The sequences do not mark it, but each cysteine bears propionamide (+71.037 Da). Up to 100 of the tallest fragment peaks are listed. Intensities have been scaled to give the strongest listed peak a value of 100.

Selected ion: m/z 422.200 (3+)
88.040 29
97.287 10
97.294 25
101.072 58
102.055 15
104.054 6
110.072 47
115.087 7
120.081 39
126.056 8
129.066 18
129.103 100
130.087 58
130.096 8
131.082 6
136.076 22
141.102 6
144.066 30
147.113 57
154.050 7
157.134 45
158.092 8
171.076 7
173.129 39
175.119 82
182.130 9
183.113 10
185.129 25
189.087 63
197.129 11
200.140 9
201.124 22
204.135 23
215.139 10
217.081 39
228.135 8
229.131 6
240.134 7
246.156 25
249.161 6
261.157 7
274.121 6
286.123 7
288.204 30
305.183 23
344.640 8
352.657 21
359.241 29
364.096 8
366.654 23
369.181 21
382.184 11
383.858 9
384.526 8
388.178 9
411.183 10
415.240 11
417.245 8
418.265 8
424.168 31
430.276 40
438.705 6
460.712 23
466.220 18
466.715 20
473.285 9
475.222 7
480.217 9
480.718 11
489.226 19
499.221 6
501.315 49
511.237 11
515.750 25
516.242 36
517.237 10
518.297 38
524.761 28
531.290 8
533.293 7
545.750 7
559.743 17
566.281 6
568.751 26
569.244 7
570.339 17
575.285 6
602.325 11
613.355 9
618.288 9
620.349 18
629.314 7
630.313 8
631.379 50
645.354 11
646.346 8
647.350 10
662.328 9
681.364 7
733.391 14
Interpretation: DTVQIHDITGK + a calcium ion in place of two protons (+37.947 Da) (site open)
Confidence in the match: fairly confident, 90%
Protein's organism: Homo sapiens
Assignments: y1 (147.113) | y2 (204.135) | y3 (305.183) | y4 (418.265) | y5++ (286.123) | y8++ (475.222) | y9++ (524.761) | y10++ (575.285) | y10+++ (383.858) | b2 (217.081) | b7++ (424.168) | b8++ (480.718) | b10++ (559.743) | y1-H2O (129.103) | y1-NH3 (130.087) | y4-NH3++ (201.124) | y8-H2O++ (466.220) | y8-NH3++ (466.715) | y9-H2O++ (515.750) | y9-NH3++ (516.242) | y10-H2O++ (566.281) | a1 (88.040) | a2 (189.087) | immonium Q (101.072) | immonium H (110.072)

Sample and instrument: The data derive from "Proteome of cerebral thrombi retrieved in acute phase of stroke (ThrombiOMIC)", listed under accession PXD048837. The origin of the sample is Homo sapiens. Protein cleavage by trypsin. Instrument: Q Exactive, HCD.